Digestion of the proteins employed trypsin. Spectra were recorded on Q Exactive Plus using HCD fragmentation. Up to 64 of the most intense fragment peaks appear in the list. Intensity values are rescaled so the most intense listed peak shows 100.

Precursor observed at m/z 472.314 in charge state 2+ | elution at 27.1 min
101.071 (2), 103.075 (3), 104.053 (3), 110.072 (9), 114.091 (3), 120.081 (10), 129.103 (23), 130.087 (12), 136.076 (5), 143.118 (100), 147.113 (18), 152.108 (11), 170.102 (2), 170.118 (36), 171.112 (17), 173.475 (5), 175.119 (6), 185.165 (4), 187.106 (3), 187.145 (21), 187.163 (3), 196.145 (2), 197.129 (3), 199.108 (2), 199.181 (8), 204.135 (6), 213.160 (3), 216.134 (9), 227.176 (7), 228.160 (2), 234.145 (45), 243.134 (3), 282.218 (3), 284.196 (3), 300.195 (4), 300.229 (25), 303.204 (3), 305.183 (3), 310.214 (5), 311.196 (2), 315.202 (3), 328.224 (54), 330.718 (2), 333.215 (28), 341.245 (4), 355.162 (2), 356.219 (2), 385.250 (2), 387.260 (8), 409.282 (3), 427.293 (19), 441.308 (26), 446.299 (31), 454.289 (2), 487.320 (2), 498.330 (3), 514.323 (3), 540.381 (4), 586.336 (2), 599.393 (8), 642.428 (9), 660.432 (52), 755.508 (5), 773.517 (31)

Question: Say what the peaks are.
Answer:
129.103	y_1-H2O
130.087	y_1-NH3
143.118	a_2
147.113	y_1
171.112	b_2
185.165	internal LV-CO
187.106	internal VS
199.181	internal LI-CO
213.160	internal LV
216.134	y_2-H2O
227.176	internal LI
234.145	y_2
284.196	b_3
300.195	internal LVS
300.229	internal IK(hib)-CO
315.202	y_3-H2O
328.224	internal IK(hib)
330.718	y_5²⁺
333.215	y_3
387.260	y_6²⁺
427.293	internal K(hib)LV
441.308	internal LIK(hib)
446.299	y_4
498.330	b_4
514.323	internal K(hib)LVS
540.381	internal IK(hib)LV
642.428	y_5-H2O
660.432	y_5
755.508	y_6-H2O
773.517	y_6

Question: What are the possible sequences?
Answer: GLIK(hib)LVSK
Assignment confidence: fairly confident, 90%

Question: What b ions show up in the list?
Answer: b2, b3 and b4.

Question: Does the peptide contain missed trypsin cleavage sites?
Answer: None present.

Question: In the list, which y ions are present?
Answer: y1, y2, y3, y4, y5 and y6.

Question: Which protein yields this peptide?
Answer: Small ribosomal subunit protein eS25 (Rps25, P62852), residues 95 to 102.